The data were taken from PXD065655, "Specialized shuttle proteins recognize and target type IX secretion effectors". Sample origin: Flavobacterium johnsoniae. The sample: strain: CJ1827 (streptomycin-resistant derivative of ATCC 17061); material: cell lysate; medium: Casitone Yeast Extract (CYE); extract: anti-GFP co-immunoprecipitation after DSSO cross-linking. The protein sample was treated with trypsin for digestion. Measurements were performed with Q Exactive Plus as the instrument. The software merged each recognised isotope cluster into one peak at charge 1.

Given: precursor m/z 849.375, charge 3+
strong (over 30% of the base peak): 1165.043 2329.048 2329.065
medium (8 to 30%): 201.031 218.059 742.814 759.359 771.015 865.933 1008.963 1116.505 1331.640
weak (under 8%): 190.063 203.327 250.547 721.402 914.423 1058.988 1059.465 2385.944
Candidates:
  GC(cam)PDTDGDGIADKD(cam)DKC(cam)PTVAGPK [5%]
  GC(cam)PDTDGDGIADKDD(cam)KC(cam)PTVAGPK [5%]
  GC(cam)PDTDGDGIAD(cam)KDDKC(cam)PTVAGPK [5%]
  GC(cam)PDTD(cam)GDGIADKDDKC(cam)PTVAGPK [5%]
Localization is not certain.
Precursor neutral mass: 2545.103 Da
Peak labels for the leading candidate: 190.063: a2 | 218.059: b2 | 1058.988: y20^2+ | 1116.505: y21^2+ | 1165.043: y22^2+ | 2329.065: y22